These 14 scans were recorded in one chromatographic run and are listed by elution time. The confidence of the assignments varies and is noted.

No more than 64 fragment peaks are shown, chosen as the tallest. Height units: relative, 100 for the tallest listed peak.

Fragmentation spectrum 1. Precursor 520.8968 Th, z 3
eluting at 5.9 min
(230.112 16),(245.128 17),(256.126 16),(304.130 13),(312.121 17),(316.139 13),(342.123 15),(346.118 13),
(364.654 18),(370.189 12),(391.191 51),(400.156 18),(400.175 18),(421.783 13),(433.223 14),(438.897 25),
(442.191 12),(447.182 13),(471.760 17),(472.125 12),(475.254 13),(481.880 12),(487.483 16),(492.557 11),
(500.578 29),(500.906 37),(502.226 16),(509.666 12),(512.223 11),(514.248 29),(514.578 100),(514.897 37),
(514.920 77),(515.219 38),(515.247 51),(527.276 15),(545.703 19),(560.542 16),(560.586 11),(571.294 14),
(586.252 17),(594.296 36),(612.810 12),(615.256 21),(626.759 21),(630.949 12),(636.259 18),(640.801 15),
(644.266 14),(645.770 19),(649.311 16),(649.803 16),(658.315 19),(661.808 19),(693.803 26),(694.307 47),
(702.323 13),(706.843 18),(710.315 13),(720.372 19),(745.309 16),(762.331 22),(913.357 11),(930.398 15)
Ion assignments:
mz,ion
391.191,y(3)
762.331,y(6)
644.266,y(11)^2+
693.803,y(12)^2+
615.256,b(6)
400.175,b(8)^2+
245.128,y(2)-NH3
502.226,y(4)-H2O
316.139,y(5)-NH3^2+
745.309,y(6)-NH3
661.808,y(12)-CH4SO^2+
256.126,b(3)-H2O
694.307,b(7)-H2O
512.223,b(10)-H2O^2+
514.897,precursor-H2O^3+
515.219,precursor-NH3^3+
342.123,int. GHM(ox)
Sequence: SSVGHM(ox)PSNQEESR
Probability: 60%

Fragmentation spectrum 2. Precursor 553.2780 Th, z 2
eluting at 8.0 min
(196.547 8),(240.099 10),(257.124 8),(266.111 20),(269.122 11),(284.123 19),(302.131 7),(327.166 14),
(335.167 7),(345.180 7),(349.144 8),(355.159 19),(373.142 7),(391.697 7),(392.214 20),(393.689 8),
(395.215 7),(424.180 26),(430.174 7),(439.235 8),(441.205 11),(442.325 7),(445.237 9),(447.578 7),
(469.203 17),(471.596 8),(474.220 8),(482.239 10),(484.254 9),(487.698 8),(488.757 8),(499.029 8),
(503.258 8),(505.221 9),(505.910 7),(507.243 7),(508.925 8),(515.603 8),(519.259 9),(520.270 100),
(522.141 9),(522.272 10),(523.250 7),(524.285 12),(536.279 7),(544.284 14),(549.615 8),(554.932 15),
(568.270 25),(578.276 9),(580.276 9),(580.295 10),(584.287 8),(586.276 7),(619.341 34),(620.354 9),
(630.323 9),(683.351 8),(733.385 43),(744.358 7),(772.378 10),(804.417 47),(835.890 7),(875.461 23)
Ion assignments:
mz,ion
392.214,y(4)
520.270,y(6)
619.341,y(7)
733.385,y(8)
804.417,y(9)
875.461,y(10)
488.757,y(11)^2+
302.131,b(3)
586.276,b(6)
445.237,y(5)-H2O
284.123,b(3)-H2O
355.159,b(4)-H2O
469.203,b(5)-H2O
568.270,b(6)-H2O
257.124,int. AAN
Sequence: ETAANVGASAKS
Probability: 99%

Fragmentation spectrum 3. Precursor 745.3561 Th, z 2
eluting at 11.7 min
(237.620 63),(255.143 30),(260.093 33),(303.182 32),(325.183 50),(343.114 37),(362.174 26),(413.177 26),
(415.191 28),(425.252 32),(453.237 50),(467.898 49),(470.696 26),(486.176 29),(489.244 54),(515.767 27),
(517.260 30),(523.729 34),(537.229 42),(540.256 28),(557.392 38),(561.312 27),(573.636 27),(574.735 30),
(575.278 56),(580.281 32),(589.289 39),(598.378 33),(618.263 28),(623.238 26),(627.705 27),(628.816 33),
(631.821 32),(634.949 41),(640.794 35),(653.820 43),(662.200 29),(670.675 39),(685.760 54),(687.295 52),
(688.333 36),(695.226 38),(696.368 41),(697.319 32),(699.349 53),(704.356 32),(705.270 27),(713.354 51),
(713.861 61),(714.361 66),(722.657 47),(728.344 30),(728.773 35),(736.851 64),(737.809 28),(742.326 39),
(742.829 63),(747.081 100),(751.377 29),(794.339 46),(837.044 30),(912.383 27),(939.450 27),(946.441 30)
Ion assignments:
mz,ion
303.182,y(3)
489.244,y(5)
794.339,y(8)
325.183,b(3)
453.237,b(4)
696.368,b(7)
415.191,y(4)-NH3
580.281,b(6)-NH3
425.252,a(4)
713.354,precursor-CH4SO^2+
736.851,precursor-NH3^2+
713.861,precursor-CH4SO^2+ M+1
714.361,precursor-CH4SO^2+ M+2
Sequence: PINQSGVGM(ox)TGEAGR
Probability: 35%

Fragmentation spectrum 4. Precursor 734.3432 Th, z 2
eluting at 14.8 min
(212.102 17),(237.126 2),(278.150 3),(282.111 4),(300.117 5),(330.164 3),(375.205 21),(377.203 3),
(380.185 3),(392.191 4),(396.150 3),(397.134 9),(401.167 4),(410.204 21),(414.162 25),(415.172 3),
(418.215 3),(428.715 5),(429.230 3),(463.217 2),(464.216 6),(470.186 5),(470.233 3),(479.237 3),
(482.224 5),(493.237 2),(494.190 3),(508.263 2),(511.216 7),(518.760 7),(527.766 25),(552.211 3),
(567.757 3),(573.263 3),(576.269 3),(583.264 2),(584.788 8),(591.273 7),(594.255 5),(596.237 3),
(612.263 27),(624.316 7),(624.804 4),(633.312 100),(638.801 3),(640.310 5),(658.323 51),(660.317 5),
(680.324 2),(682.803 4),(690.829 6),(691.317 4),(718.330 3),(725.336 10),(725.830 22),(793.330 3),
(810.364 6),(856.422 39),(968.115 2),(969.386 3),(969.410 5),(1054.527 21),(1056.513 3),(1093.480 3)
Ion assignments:
mz,ion
278.150,y(2)
375.205,y(3)
658.323,y(6)
380.185,y(7)^2+
856.422,y(8)
428.715,y(8)^2+
479.237,y(9)^2+
1054.527,y(10)
527.766,y(10)^2+
584.788,y(11)^2+
633.312,y(12)^2+
690.829,y(13)^2+
300.117,b(3)
414.162,b(4)
511.216,b(5)
612.263,b(6)
810.364,b(8)
1093.480,b(11)
640.310,y(6)-H2O
470.233,y(9)-H2O^2+
518.760,y(10)-H2O^2+
576.269,y(11)-NH3^2+
624.316,y(12)-H2O^2+
624.804,y(12)-NH3^2+
282.111,b(3)-H2O
396.150,b(4)-H2O
397.134,b(4)-NH3
494.190,b(5)-NH3
594.255,b(6)-H2O
793.330,b(8)-NH3
725.336,precursor-H2O^2+
725.830,precursor-NH3^2+
212.102,int. PN
410.204,int. PNPT
482.224,int. PTPGE
Sequence: SDPNPTPTPGEPMK
Probability: 99%

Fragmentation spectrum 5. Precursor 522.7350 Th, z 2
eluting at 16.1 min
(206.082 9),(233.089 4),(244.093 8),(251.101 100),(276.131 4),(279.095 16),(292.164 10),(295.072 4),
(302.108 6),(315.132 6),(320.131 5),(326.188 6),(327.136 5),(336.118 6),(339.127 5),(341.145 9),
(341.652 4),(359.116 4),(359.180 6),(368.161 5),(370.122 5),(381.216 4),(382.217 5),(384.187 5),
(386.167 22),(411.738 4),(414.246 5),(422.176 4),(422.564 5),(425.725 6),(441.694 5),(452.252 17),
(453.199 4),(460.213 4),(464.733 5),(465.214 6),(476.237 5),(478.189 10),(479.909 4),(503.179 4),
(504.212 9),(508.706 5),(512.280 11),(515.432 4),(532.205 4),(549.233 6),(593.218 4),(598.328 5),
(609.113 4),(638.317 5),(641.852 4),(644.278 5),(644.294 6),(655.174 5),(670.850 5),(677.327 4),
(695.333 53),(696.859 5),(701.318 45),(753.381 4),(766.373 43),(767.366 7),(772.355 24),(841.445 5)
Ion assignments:
mz,ion
381.216,y(3)
452.252,y(4)
638.317,y(6)
695.333,y(7)
766.373,y(8)
465.214,y(9)^2+
279.095,b(2)
593.218,b(6)
677.327,y(7)-H2O
251.101,a(2)
244.093,int. AGD
292.164,int. YK
315.132,int. AGDA
Sequence: DYAGDAAYKA
Probability: 99%

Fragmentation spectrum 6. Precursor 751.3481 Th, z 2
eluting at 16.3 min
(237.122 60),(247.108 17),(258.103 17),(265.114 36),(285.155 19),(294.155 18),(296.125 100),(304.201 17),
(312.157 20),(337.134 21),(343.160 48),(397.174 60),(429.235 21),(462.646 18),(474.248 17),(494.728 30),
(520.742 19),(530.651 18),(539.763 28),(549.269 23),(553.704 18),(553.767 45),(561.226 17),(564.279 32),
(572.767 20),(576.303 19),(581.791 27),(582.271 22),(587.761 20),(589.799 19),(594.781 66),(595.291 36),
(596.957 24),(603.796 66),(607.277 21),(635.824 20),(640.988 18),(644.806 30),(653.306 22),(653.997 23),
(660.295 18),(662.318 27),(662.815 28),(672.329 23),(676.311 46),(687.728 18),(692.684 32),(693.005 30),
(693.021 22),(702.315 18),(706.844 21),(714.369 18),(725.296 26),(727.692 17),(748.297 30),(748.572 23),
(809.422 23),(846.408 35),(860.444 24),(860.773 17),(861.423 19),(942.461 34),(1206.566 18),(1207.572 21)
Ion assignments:
mz,ion
296.125,y(3)
397.174,y(4)
343.160,b(3)
942.461,b(9)
1206.566,b(11)
603.796,b(11)^2+
594.781,b(11)-H2O^2+
676.311,b(12)-H2O^2+
1207.572,b(11) M+1
Sequence: VDQPRTTGSYTYGG
Probability: 55%

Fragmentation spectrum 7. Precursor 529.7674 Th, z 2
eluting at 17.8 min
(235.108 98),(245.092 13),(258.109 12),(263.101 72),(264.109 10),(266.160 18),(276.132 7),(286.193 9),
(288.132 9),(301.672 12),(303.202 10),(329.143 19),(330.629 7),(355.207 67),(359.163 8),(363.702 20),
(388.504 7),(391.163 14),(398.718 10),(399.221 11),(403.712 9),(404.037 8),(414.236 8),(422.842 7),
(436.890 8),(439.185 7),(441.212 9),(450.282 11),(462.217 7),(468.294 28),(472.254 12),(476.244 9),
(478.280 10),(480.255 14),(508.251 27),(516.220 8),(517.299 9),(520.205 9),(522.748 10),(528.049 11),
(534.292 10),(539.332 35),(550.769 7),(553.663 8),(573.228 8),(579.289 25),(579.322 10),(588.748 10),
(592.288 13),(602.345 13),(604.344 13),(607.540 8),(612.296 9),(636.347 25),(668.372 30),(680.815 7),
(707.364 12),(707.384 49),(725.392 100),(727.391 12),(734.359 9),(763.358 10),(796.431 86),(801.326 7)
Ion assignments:
mz,ion
355.207,y(3)
468.294,y(4)
539.332,y(5)
668.372,y(6)
725.392,y(7)
796.431,y(8)
398.718,y(8)^2+
472.254,y(9)^2+
263.101,b(2)
391.163,b(4)
520.205,b(5)
450.282,y(4)-H2O
707.384,y(7)-H2O
245.092,b(2)-H2O
573.228,b(6)-H2O
476.244,b(9)-H2O^2+
235.108,a(2)
258.109,int. AGE
266.160,int. HK
276.132,int. FAG
329.143,int. AGEA
Sequence: DFAGEAIHKA
Probability: 50%
Alternative assignments: DFAGEALHKA 50%
Leucine and isoleucine cannot be told apart here.

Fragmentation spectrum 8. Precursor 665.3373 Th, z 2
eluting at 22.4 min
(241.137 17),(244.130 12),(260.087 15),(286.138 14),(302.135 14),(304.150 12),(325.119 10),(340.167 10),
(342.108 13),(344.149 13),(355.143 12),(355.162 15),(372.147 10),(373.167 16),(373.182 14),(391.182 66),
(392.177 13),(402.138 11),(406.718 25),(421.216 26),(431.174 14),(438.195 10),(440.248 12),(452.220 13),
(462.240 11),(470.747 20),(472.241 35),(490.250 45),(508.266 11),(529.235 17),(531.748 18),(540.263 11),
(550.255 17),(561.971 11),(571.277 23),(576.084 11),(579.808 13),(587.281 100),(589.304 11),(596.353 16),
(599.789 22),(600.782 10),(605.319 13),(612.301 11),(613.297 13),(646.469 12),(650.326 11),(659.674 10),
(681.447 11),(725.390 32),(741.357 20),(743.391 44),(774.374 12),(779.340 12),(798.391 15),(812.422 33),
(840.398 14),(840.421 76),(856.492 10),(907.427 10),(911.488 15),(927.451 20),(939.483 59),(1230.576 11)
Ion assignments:
mz,ion
304.150,y(3)
391.182,y(4)
490.250,y(5)
743.391,y(8)
1230.576,y(12)
344.149,b(3)
431.174,b(4)
587.281,b(5)
741.357,b(7)
840.421,b(8)
939.483,b(9)
571.277,b(11)^2+
599.789,b(12)^2+
286.138,y(3)-H2O
373.167,y(4)-H2O
472.241,y(5)-H2O
725.390,y(8)-H2O
812.422,a(8)
911.488,a(9)
260.087,int. SDG
302.135,int. VSD
373.182,int. ESR
440.248,int. PGVVS
Sequence: VDESRPGVVSDGL
Probability: 99%

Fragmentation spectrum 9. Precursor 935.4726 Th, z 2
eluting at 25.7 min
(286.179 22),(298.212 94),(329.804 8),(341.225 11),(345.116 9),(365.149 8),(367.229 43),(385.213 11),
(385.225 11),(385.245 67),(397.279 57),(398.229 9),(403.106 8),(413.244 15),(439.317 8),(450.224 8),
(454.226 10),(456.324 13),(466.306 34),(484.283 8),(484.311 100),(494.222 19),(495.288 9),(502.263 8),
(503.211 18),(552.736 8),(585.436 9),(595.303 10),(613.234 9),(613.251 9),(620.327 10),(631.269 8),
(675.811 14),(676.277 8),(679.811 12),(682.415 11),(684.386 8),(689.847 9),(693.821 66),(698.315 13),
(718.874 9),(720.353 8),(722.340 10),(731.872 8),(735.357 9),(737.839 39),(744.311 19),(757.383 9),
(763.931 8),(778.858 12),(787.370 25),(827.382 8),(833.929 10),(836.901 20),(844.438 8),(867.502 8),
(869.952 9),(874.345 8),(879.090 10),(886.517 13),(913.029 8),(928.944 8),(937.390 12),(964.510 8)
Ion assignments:
mz,ion
744.311,y(6)
693.821,y(12)^2+
298.212,b(3)
397.279,b(4)
484.311,b(5)
682.415,b(7)
613.234,y(5)-NH3
466.306,b(5)-H2O
385.245,int. VVVS
Sequence: VVVVSPTTTEINQSMQH
Probability: 60%

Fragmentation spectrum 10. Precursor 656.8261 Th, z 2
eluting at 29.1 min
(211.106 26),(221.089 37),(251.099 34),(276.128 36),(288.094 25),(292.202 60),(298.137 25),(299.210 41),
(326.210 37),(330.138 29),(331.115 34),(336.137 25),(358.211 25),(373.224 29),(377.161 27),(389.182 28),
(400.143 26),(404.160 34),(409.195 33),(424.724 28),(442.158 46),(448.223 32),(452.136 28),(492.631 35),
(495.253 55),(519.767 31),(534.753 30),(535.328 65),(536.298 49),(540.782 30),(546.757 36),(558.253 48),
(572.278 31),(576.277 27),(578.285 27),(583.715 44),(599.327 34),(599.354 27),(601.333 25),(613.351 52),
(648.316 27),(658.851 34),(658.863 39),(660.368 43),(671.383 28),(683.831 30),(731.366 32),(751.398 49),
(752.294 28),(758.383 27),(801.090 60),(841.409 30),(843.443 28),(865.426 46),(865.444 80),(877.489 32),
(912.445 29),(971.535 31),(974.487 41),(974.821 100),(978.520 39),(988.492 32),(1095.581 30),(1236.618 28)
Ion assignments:
mz,ion
535.328,y(4)
751.398,y(6)
865.444,y(7)
978.520,y(8)
221.089,b(2)
448.223,b(4)
648.316,precursor-NH3^2+
Sequence: GYNLNSEIQFK
Probability: 85%

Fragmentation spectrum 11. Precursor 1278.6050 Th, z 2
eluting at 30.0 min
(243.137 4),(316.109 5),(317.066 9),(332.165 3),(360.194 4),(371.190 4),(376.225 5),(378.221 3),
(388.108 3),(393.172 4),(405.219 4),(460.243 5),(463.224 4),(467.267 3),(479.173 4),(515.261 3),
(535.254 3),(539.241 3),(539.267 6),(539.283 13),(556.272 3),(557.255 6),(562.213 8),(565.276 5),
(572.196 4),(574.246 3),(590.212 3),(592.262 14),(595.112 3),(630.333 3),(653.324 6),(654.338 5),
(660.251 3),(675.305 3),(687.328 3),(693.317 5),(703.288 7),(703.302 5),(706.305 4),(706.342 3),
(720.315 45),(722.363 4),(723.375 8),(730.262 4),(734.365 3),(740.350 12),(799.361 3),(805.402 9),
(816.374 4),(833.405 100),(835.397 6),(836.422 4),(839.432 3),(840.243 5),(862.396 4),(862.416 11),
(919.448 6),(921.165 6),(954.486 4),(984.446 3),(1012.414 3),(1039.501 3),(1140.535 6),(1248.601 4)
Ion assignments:
mz,ion
376.225,y(3)
539.283,y(4)
653.324,y(5)
740.350,y(6)
839.432,y(7)
862.416,y(16)^2+
371.190,b(3)
557.255,b(5)
720.315,b(6)
833.405,b(7)
539.241,b(5)-H2O
703.288,b(6)-NH3
816.374,b(7)-NH3
479.173,int. EGEY
Sequence: LQEGEYIPTSEGIGENVSNYTQK
Probability: 90%

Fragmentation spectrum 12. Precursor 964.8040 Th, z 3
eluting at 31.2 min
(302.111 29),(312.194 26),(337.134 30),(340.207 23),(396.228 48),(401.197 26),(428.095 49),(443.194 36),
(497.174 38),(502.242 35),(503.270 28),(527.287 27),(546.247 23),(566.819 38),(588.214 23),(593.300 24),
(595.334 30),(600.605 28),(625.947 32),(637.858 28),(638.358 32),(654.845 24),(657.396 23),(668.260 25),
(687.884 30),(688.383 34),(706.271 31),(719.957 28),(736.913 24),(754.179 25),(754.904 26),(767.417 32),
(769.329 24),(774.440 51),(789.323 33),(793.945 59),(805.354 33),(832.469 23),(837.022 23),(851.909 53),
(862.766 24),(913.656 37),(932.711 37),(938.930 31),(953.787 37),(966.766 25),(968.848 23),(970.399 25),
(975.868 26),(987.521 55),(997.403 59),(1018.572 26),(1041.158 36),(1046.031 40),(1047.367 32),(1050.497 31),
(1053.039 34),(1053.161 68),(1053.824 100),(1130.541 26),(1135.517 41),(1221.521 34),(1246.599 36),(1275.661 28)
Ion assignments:
mz,ion
637.858,y(13)^2+
736.913,y(15)^2+
793.945,y(16)^2+
706.271,b(7)
805.354,b(8)
302.111,b(3)-H2O
638.358,y(13)^2+ M+1
Sequence: MTSSGNQVDQGGGSNVVSGIGETVGKLGEK
Probability: 60%

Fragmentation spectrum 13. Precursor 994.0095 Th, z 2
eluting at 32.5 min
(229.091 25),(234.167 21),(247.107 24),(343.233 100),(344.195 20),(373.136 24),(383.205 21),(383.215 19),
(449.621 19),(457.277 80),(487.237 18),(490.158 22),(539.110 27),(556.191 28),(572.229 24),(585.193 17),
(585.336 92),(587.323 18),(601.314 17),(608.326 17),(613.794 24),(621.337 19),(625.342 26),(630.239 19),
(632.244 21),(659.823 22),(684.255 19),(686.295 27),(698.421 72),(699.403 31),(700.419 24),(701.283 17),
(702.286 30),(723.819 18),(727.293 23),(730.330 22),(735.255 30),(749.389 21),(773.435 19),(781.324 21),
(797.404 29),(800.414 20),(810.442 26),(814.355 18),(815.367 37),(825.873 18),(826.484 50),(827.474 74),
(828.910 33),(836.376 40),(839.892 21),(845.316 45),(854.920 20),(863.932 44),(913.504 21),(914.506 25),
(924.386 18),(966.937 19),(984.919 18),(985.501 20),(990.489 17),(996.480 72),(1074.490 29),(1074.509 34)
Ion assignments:
mz,ion
343.233,y(3)
457.277,y(4)
585.336,y(5)
698.421,y(6)
826.484,y(7)
913.504,y(8)
863.932,y(16)^2+
1074.509,b(10)
854.920,y(16)-H2O^2+
985.501,precursor-NH3^2+
373.136,int. AGED
Sequence: FLAGEDDNVISQIQNPVK
Probability: 90%

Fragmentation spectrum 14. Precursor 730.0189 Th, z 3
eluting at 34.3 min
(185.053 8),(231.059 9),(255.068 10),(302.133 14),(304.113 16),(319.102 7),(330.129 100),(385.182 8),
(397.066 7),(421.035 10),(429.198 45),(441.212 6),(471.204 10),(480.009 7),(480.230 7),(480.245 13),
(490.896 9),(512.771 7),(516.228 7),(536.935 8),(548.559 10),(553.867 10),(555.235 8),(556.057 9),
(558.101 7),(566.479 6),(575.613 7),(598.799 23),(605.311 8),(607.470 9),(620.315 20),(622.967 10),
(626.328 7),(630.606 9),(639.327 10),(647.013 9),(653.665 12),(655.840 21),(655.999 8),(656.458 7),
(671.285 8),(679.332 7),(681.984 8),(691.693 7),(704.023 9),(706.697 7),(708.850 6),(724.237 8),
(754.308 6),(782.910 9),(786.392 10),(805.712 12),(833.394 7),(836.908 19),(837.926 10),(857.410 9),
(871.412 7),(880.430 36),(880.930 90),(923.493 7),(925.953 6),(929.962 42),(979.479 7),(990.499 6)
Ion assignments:
mz,ion
480.245,y(4)
923.493,y(8)
512.771,y(9)^2+
598.799,y(11)^2+
786.392,y(14)^2+
836.908,y(15)^2+
880.430,y(16)^2+
929.962,y(17)^2+
979.479,y(18)^2+
231.059,b(2)
330.129,b(3)
429.198,b(4)
516.228,b(5)
871.412,y(16)-H2O^2+
302.133,a(3)
304.113,int. STD
Sequence: DDVVSTDFIGDTRSSIFDAK
Probability: 90%

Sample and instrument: The study examines how germination, homogenisation of sprouts and co-incubation of homogenates from different species enhance proteolysis of seed proteins. Peptides released from chickpea, lentil, mung bean and broccoli were profiled in soaked seeds, sprouted seeds, and homogenised sprouts incubated alone or mixed with other species. Instrument of acquisition: timsTOF Pro.